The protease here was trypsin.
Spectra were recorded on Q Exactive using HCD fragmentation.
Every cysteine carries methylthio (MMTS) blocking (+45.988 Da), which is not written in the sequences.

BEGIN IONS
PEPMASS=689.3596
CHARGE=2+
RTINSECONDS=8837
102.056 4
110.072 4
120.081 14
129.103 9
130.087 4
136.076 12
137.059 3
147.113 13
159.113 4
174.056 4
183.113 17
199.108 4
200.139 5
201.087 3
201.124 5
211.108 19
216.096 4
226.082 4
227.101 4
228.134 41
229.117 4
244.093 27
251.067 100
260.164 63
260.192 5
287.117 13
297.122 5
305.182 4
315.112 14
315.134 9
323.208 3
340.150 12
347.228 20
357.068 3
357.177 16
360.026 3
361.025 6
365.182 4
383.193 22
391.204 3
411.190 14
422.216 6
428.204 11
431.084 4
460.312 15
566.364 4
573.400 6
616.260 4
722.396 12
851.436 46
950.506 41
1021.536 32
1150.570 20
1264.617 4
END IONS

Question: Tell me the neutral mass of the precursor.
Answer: Neutral mass = 2 × (m/z − 1.00728) = 1376.705 Da.

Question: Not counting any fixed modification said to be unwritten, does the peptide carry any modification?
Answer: Modifications to report: none.

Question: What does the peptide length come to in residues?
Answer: The peptide is 12 residues long.

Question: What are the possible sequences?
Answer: INEAVECLLSLK
Probability correct: 99%
Alternative assignments: nothing close

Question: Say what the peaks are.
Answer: 102.056 immonium E, 129.103 y1-H2O+, 130.087 y1-NH3+, 147.113 y1+, 183.113 internal LS-H2O, 200.139 a2+, 201.087 internal EA, 201.124 internal LS, 211.108 b2-NH3+, 216.096 internal NE-CO, 226.082 internal NE-H2O, 228.134 b2+, 229.117 internal VE, 244.093 internal NE, 260.192 y2+, 340.150 b3-NH3+, 347.228 y3+, 357.177 b3+, 411.190 b4-NH3+, 460.312 y4+, 573.400 y5+, 722.396 y6+, 851.436 y7+, 950.506 y8+, 1021.536 y9+, 1150.570 y10+, 1264.617 y11+